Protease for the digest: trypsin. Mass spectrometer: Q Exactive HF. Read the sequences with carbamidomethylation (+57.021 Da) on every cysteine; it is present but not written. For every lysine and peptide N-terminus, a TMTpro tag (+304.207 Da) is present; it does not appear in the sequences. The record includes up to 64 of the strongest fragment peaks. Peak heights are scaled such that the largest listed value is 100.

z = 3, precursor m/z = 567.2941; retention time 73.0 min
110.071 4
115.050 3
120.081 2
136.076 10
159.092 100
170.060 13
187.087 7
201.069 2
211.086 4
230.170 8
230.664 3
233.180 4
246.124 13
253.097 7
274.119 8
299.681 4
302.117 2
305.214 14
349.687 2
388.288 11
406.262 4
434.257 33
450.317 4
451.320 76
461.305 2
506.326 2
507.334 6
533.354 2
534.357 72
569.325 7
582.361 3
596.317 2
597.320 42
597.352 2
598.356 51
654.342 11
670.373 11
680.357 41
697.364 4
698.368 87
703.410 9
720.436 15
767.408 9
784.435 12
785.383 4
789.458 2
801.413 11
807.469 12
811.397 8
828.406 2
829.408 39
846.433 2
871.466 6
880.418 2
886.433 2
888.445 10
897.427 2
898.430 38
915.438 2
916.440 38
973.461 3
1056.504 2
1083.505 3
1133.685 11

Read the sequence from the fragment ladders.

The precursor at m/z 567.2941 with charge 3+ has a neutral mass of 1698.860 Da.

y ions, from the C-terminus, starting at water plus a proton (19.018):
y1 451.320: +432.302 = K(+304.21)
y2 598.356: +147.036 = M(+15.99)
y3 784.435: +186.079 = W
y4 871.466: +87.031 = S
What remains between the final y ion and the whole peptide (MH+)? 828.40 = an unread stretch

For the b series, read from the N-terminus and start from a proton (1.007):
b1 434.257: +433.250 = E with the terminal +304.21
b2 597.320: +163.063 = Y
b3 698.368: +101.048 = T
b4 829.408: +131.040 = M
b5 916.440: +87.032 = S
Difference between MH+ less water and the last b ion: 765.42 = an unread stretch

The peptide in the match is EYTMSWM(ox)K, at 1698.861 Da by calculation.

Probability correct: 0.99
Fragment assignments: y1 +K (451.32); y2 +M(ox) (598.36); y2²⁺ (299.68); y3 +W (784.44); y4 +S (871.47); b1 +E (434.26); b2 +Y (597.32); b3 +T (698.37); b4 +M (829.41); b5 +S (916.44); y2-CH4SO (534.36); y3-CH4SO (720.44); y3-NH3 (767.41); y4-CH4SO (807.47); b3-H2O (680.36); b4-H2O (811.40); b5-H2O (898.43); a1 (406.26); a2 (569.33); a3 (670.37); a4 (801.41); a5 (888.45); SW-CO internal (246.12); SW internal (274.12); immonium Y (136.08); immonium W (159.09); tag ion (305.21)